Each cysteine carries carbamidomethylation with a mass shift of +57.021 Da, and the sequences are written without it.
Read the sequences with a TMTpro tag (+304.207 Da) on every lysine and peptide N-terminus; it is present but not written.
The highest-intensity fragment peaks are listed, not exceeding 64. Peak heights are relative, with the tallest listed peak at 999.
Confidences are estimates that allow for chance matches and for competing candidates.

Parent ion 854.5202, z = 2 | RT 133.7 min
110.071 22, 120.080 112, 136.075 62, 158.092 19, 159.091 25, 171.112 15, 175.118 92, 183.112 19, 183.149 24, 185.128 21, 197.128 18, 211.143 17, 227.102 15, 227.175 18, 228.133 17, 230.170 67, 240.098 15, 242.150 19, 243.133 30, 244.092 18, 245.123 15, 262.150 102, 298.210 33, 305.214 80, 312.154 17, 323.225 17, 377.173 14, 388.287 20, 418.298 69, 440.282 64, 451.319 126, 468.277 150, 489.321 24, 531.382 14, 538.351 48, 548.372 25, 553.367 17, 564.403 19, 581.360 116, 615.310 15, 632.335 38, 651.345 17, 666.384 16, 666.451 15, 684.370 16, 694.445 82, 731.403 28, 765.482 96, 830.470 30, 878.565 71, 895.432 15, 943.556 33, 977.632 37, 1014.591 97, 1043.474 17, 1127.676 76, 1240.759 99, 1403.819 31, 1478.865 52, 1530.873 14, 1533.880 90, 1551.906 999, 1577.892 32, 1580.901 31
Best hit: YLIALVVGALESR, 0.99
Modified residues: only the fixed ones
Error: +0.2 ppm
Explained intensity: 41%
Source protein: Leukotriene A-4 hydrolase (Lta4h, P24527)
Position in protein: 201-213
Observed mass: 1707.026 Da
Residues the ladder does not order: G8-E11
Marked peaks:
y1	175.118
y2	262.150
y6	632.335
y7	731.403
y8	830.470
y9	943.556
y10	1014.591
y11	1127.676
y12	1240.759
b1	468.277
b2	581.360
b3	694.445
b4	765.482
b5	878.565
b6	977.632
y1-NH3	158.092
y2-NH3	245.123
y6-NH3	615.310
a1	440.282
a2	553.367
a3	666.451
internal VGA	228.133
internal GAL	242.150
internal LIA	298.210
imm. Y	136.075
intact tag	305.214

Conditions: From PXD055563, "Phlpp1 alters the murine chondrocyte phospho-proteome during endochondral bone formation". This sample is of Mus musculus origin. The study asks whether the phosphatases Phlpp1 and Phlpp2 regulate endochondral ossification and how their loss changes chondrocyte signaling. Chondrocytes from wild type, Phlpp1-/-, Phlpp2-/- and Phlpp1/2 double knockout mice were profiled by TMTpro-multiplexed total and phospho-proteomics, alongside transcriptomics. Digest: trypsin. Instrument: Orbitrap Fusion Lumos.